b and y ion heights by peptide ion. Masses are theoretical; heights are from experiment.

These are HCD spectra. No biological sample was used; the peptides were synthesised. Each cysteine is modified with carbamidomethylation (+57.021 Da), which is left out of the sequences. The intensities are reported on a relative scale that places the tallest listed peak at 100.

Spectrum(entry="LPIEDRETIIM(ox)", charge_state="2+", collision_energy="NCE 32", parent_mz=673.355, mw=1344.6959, mz_array=[166.053,211.144,279.137,324.228,392.221,427.224,453.271,477.748,493.269,534.290,568.287,568.298,590.832,616.813,724.399,778.413,853.441,893.440,954.489,1022.482,1067.573,1135.566,1180.657,1232.619], intensity_array=[100,33,64,3,2,1,3,28,1,14,1,1,2,29,1,4,2,9,41,30,47,24,15,10], assignment=["y1","b2","y2","b3","y3","b7(2+)","b4","b8(2+)","y4","b9(2+)","y9(2+)","b5","b10(2+)","y10(2+)","b6","y6","b7","y7","b8","y8","b9","y9","b10","y10"])

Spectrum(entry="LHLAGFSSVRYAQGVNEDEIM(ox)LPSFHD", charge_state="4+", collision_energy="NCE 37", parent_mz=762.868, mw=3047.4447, mz_array=[251.150,271.104,301.632,364.234,418.172,435.271,492.293,505.204,534.801,602.257,639.361,651.851,715.341,715.881,726.393,744.391,793.926,862.376,972.982,975.460,1037.503], intensity_array=[100,39,3,48,10,4,2,10,3,76,7,4,17,10,3,21,4,17,8,8,13], assignment=["b2","y2","y5(2+)","b3","y3","b4","b5","y4","b10(2+)","y5","b6","b12(2+)","y6","b13(2+)","b7","b14(2+)","b15(2+)","y7","b18(2+)","y8","b19(2+)"])

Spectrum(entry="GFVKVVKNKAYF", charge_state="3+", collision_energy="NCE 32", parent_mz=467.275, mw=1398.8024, mz_array=[166.086,205.097,304.166,329.150,385.713,432.261,435.248,484.782,500.819,531.329,536.337,548.829,598.364,617.869,630.397,642.325,770.420,869.488,968.556], intensity_array=[100,47,14,30,4,7,2,9,6,37,17,46,45,8,13,26,25,21,23], assignment=["y1","b2","b3","y2","y6(2+)","b4","y7(2+)","y8(2+)","b9(2+)","b5","b10(2+)","y9(2+)","y10(2+)","b11(2+)","b6","y5","y6","y7","y8"])

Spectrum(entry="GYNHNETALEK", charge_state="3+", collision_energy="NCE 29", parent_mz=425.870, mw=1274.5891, mz_array=[147.113,195.123,221.092,230.642,276.155,281.166,358.143,389.239,408.667,460.277,471.238,528.259,561.324,586.237,609.791,690.367,715.279,804.410,816.327,887.364], intensity_array=[43,3,13,3,43,3,6,47,3,78,32,100,37,9,6,10,19,30,3,3], assignment=["y1","y3(2+)","b2","y4(2+)","y2","y5(2+)","b6(2+)","y3","b7(2+)","y4","y8(2+)","y9(2+)","y5","b5","y10(2+)","y6","b6","y7","b7","b8"])

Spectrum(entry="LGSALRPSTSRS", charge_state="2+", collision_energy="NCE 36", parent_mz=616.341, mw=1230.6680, mz_array=[171.113,258.145,317.661,329.182,563.820,598.367,634.315,970.532], intensity_array=[24,13,8,14,36,25,100,9], assignment=["b2","b3","y6(2+)","b4","b11(2+)","b6","y6","b10"])

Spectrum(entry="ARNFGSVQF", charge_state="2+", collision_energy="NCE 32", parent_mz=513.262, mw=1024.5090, mz_array=[166.086,294.145,317.159,489.257,546.278,633.310,732.379,860.437], intensity_array=[68,19,6,9,14,88,100,54], assignment=["y1","y2","b6(2+)","b4","b5","b6","b7","b8"])

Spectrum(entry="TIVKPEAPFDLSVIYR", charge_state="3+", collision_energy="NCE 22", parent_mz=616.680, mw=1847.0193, mz_array=[175.119,215.139,314.207,338.182,418.747,451.266,549.795,550.335,555.303,606.337,637.367,649.853,739.435,750.451,817.451,865.478,1098.583], intensity_array=[8,62,12,14,29,53,46,48,61,26,100,24,56,18,91,28,26], assignment=["y1","b2","b3","y2","b8(2+)","y3","b10(2+)","y4","y9(2+)","b11(2+)","y5","b12(2+)","b7","y6","y14(2+)","y7","b10"])

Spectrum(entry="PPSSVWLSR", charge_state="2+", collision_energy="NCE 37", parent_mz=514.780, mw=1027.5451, mz_array=[175.119,195.113,262.151,281.161,282.145,330.695,369.177,375.235,466.253,468.245,561.314,654.325,660.383,747.415,767.409,834.447,854.441,931.500], intensity_array=[24,7,8,1,3,1,4,13,28,4,43,2,15,41,1,84,1,100], assignment=["y1","b2","y2","y4(2+)","b3","y5(2+)","b4","y3","y8(2+)","b5","y4","b6","y5","y6","b7","y7","b8","y8"])

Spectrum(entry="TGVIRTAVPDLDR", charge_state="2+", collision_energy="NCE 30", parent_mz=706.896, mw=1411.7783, mz_array=[159.076,175.119,258.145,371.229,403.230,521.786,527.330,615.310,699.415,714.378,785.415,798.483,886.463,1010.563,1123.647,1238.674], intensity_array=[4,79,16,4,100,3,5,19,7,6,9,30,21,84,4,41], assignment=["b2","y1","b3","b4","y3","y9(2+)","b5","y5","b7","y6","y7","b8","y8","b10","b11","b12"])

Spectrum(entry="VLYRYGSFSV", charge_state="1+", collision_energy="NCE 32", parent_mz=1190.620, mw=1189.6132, mz_array=[213.160,352.187,376.223,532.324,659.304,695.388,752.409,815.405,839.441,978.468,986.509,1073.542,1091.552], intensity_array=[6,1,3,16,5,3,3,2,3,4,4,8,100], assignment=["b2","y3","b3","b4","y6","b5","b6","y7","b7","y8","b8","b9","y9"])

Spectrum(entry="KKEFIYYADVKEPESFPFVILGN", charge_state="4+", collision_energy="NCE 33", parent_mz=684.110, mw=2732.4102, mz_array=[129.102,133.061,190.082,216.136,257.197,303.166,386.240,405.231,416.250,486.763,522.282,533.308,579.795,609.977,629.329,646.392,659.000,691.351,757.898,759.440,788.424,806.424,809.456,870.946,914.462,972.519,987.996,1036.522,1043.556,1101.062,1110.057,1158.583,1159.591,1257.651], intensity_array=[29,100,65,1,5,28,3,2,4,3,4,4,4,4,2,15,7,3,4,2,2,2,14,5,14,7,64,3,5,3,21,5,15,6], assignment=["b2(2+)","y1","y2","b5(3+)","b2","y3","b3","b6(2+)","y4","b7(2+)","b8(2+)","b4","b9(2+)","b15(3+)","b10(2+)","b5","b16(3+)","b17(3+)","b12(2+)","y7","y14(2+)","b13(2+)","b6","b14(2+)","b15(2+)","b7","b16(2+)","b17(2+)","b8","y19(2+)","b18(2+)","b9","b19(2+)","b10"])